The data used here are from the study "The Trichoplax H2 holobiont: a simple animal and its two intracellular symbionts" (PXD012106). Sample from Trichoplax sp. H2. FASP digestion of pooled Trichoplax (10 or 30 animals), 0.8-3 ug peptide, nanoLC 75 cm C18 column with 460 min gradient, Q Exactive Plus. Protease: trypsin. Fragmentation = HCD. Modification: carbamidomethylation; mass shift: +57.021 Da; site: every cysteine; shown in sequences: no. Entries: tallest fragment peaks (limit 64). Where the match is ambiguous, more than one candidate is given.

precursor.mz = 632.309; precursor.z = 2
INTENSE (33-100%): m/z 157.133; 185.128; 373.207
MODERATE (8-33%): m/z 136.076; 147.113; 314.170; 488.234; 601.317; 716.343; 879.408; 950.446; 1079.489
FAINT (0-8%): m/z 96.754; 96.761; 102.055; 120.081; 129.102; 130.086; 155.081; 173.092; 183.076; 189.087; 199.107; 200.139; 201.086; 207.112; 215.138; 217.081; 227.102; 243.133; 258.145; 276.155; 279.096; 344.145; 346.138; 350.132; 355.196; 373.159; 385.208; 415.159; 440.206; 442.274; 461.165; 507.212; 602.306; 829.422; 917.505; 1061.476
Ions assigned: 147.113 y1, 276.155 y2, 373.207 y3, 488.234 y4, 601.317 y5, 716.343 y6, 879.408 y7, 440.206 y7 2+, 950.446 y8, 1079.489 y9, 185.128 b2, 314.170 b3, 385.208 b4, 129.102 y1-H2O, 130.086 y1-NH3, 258.145 y2-H2O, 355.196 y3-H2O, 1061.476 y9-H2O, 157.133 a2, 173.092 int. EA-CO, 183.076 int. EA-H2O, 199.107 int. PE-CO, 201.086 int. EA, 215.138 int. LE-CO, 227.102 int. PE, 243.133 int. LE, 279.096 int. YD, 344.145 int. DLD, 350.132 int. AYD, 102.055 Imm-E, 136.076 Imm-Y
Suggested sequence: ALEAYDLDPEK (99%)
Modifications: none; Molecular formula: C56H86N12O21; Share of listed intensity explained: 93%; Backbone bonds with an ion: 9 of 10; Protein: glycine hydroxymethyltransferase (TRIADDRAFT_53932, B3RMF1); Location: 113-123; Neutral mass: 1262.603 Da